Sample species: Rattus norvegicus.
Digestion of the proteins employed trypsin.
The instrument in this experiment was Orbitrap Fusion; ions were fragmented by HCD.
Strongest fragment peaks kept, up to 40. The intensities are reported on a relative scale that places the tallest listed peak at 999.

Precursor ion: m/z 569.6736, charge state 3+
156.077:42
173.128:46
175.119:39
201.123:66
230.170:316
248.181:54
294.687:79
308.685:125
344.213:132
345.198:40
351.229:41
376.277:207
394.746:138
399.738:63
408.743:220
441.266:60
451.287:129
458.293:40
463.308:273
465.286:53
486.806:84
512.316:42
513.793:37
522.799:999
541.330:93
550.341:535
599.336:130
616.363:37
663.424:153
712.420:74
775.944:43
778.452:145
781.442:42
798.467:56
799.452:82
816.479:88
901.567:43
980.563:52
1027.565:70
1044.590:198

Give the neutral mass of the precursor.
The value is 1705.999 Da, the product of (m/z − 1.00728) and 3.

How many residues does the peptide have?
Peptide length = 11 residues.

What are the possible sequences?
[TMT6plex]-RTELSIDISSK[TMT6plex]
ID confidence: 99%

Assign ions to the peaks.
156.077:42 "unassigned"
173.128:46 "int LS-28"
175.119:39 "unassigned"
201.123:66 "int LS"
230.170:316 "tag ion"
248.181:54 "unassigned"
294.687:79 "unassigned"
308.685:125 "b3(2+)"
344.213:132 "unassigned"
345.198:40 "unassigned"
351.229:41 "unassigned"
376.277:207 "y1"
394.746:138 "unassigned"
399.738:63 "b5-18(2+)"
408.743:220 "b5(2+)"
441.266:60 "unassigned"
451.287:129 "unassigned"
458.293:40 "unassigned"
463.308:273 "y2"
465.286:53 "b6(2+)"
486.806:84 "unassigned"
512.316:42 "unassigned"
513.793:37 "b7-18(2+)"
522.799:999 "b7(2+)"
541.330:93 "unassigned"
550.341:535 "y3"
599.336:130 "b3-17"
616.363:37 "b3"
663.424:153 "y4"
712.420:74 "b4-17"
775.944:43 "unassigned"
778.452:145 "y5"
781.442:42 "unassigned"
798.467:56 "b5-18"
799.452:82 "b5-17"
816.479:88 "b5"
901.567:43 "unassigned"
980.563:52 "unassigned"
1027.565:70 "b7-17"
1044.590:198 "b7"

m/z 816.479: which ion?
Identity of m/z 816.479: b5 - the first 5 residues (RTELS), charge 1+.